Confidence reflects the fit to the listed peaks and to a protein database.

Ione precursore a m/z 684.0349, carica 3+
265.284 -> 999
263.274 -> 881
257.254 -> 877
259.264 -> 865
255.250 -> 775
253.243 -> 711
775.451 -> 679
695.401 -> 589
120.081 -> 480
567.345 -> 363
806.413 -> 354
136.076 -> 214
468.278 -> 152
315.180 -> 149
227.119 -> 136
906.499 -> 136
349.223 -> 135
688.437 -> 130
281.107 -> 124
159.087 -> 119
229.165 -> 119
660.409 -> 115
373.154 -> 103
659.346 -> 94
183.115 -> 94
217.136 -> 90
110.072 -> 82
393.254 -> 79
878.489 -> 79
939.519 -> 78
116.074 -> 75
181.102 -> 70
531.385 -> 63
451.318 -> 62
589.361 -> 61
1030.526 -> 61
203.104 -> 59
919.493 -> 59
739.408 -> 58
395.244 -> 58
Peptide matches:
#1 [TMTpro]-ILEDMPQIFGEQVAR | probable, 90%
Chemical formula: C85[13C]7H149N21[15N]2O27S
Matched intensity: 18%
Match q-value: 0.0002
Assignments:
265.284 -> 999 "n/a"
263.274 -> 881 "n/a"
257.254 -> 877 "n/a"
259.264 -> 865 "n/a"
255.250 -> 775 "n/a"
253.243 -> 711 "n/a"
775.451 -> 679 "b4"
695.401 -> 589 "n/a"
120.081 -> 480 "imm(F)"
567.345 -> 363 "n/a"
806.413 -> 354 "y7"
136.076 -> 214 "n/a"
468.278 -> 152 "n/a"
315.180 -> 149 "n/a"
227.119 -> 136 "n/a"
906.499 -> 136 "b5"
349.223 -> 135 "n/a"
688.437 -> 130 "n/a"
281.107 -> 124 "n/a"
159.087 -> 119 "n/a"
229.165 -> 119 "n/a"
660.409 -> 115 "n/a"
373.154 -> 103 "n/a"
659.346 -> 94 "y6"
183.115 -> 94 "n/a"
217.136 -> 90 "n/a"
110.072 -> 82 "n/a"
393.254 -> 79 "n/a"
878.489 -> 79 "n/a"
939.519 -> 78 "n/a"
116.074 -> 75 "n/a"
181.102 -> 70 "n/a"
531.385 -> 63 "b2"
451.318 -> 62 "n/a"
589.361 -> 61 "n/a"
1030.526 -> 61 "y9-NH3"
203.104 -> 59 "n/a"
919.493 -> 59 "y8"
739.408 -> 58 "n/a"
395.244 -> 58 "n/a"

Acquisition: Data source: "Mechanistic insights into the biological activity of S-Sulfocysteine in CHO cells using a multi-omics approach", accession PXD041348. The analysed material came from Cricetulus griseus. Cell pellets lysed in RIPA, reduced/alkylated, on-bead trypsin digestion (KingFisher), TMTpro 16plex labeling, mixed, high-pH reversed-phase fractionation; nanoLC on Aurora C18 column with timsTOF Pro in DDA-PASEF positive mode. Experimental condition: run type: fraction series; strain: CHO-K1 GS; material: cells; extract: tryptic peptides, high pH reversed-phase fraction; fraction: fraction 3. Protein cleavage by trypsin. The data come from timsTOF Pro.